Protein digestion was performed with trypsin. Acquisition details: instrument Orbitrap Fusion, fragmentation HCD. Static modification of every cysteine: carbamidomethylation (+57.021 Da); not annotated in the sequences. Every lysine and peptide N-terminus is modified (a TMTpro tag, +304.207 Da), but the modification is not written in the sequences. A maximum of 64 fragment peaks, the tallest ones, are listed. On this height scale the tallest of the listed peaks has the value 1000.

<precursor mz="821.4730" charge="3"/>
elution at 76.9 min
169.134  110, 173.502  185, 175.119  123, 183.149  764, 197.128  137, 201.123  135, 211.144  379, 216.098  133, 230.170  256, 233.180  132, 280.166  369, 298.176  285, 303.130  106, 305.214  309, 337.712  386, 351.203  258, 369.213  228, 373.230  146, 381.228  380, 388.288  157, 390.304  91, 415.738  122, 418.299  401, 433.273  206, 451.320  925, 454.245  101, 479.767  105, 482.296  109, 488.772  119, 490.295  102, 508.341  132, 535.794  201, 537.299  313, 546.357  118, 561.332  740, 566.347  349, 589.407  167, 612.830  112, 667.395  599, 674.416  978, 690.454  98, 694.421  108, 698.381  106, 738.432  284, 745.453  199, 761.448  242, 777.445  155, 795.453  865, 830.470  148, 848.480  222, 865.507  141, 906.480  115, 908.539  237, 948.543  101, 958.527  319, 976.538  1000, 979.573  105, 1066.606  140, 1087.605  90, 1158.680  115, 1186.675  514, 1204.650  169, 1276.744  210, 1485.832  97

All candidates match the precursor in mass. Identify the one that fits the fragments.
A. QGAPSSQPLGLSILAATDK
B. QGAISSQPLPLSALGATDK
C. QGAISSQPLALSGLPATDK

B fits best. b and y ions matched to peaks: 7 for A, 17 for B and 13 for C.

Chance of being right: 0.99
Matched peaks: 451.320: y1, 566.347: y2, 667.395: y3, 738.432: y4, 795.453: y5, 908.539: y6, 979.573: y7, 1066.606: y8, 1276.744: y10, 433.273: b1, 490.295: b2, 561.332: b3, 674.416: b4, 761.448: b5, 848.480: b6, 976.538: b7, 1186.675: b9, 777.445: y5-H2O, 830.470: b6-H2O, 958.527: b7-H2O, 948.543: a7, 1158.680: a9, 183.149: int PL-CO, 201.123: int IS, 211.144: int PL, 216.098: int SQ, 280.166: int PLS-H2O, 298.176: int PLS, 303.130: int SSQ, 369.213: int PLSA, 482.296: int PLSAL, 305.214: cleaved tag